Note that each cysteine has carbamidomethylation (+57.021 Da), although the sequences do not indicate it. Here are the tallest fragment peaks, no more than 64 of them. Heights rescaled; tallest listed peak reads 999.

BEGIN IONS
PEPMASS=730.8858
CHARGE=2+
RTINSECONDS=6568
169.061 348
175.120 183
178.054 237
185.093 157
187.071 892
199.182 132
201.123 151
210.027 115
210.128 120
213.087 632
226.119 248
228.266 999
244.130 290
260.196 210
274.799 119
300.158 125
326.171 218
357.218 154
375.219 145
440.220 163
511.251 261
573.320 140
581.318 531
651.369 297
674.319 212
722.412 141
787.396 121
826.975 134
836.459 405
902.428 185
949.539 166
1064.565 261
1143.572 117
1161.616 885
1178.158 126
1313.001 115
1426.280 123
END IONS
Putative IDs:
1) EGLPDLNAYLDKL, probability 99%
Chemical formula: C66H105N15O22; Theoretical neutral mass: 1459.7559 Da; Error: +0.8 ppm; Intensity explained: 64%; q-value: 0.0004; Order not shown by the fragments: E1-G2, Y9-L10, K12-L13
Peak annotations:
ion	m/z
b2-H2O	169.061
PD-CO internal	185.093
b2	187.071
PD internal	213.087
DK internal	244.130
y2	260.196
b3	300.158
LPD internal	326.171
y3-H2O	357.218
y3	375.219
PDLNA internal	511.251
y10^2+	581.318
y5	651.369
PDLNAY internal	674.319
y6	722.412
y7	836.459
y8	949.539
y9	1064.565
y10	1161.616

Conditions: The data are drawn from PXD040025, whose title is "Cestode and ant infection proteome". Sample organism: Temnothorax nylanderi. Peptides were generated by digestion with trypsin. Precursors were fragmented using HCD; instrument: Q Exactive HF.